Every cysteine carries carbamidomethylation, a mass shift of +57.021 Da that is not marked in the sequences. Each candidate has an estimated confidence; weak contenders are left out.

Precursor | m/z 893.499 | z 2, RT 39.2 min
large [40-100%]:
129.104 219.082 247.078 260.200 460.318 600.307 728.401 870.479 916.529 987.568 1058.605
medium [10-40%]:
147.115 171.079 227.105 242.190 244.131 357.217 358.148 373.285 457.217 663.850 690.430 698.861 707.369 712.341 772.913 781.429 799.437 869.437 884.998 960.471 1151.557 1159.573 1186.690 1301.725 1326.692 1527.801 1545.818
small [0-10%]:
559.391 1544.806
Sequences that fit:
1. LKDQDKAAPEMVSLLK [99%]
PTMs: none
Intensity explained: 78%
Bonds covered: 13 of 15
Protein: Glutaryl-CoA dehydrogenase, mitochondrial (GCDH, Q92947)
Protein's organism: Homo sapiens
Annotation: {"y1-18": 129.10, "y1": 147.12, "PE internal": 227.11, "b2": 242.19, "KD internal": 244.13, "y2": 260.20, "b3": 357.22, "PEM internal": 358.15, "y3": 373.29, "PEMV internal": 457.22, "y4": 460.32, "y5": 559.39, "b5": 600.31, "b12^2+": 663.85, "y6": 690.43, "b13^2+": 707.37, "b6": 728.40, "y14^2+": 772.91, "b7-18": 781.43, "b7": 799.44, "b8": 870.48, "prec-17^2+": 885.00, "y8": 916.53, "y9": 987.57, "y10": 1058.61, "y11": 1186.69, "y12": 1301.73, "b12": 1326.69, "y14-17": 1527.80, "y14": 1544.81, "y14 isotope": 1545.82}

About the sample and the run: This one is from Homo sapiens. Proteins were cut into peptides with trypsin. Fragmentation type: HCD.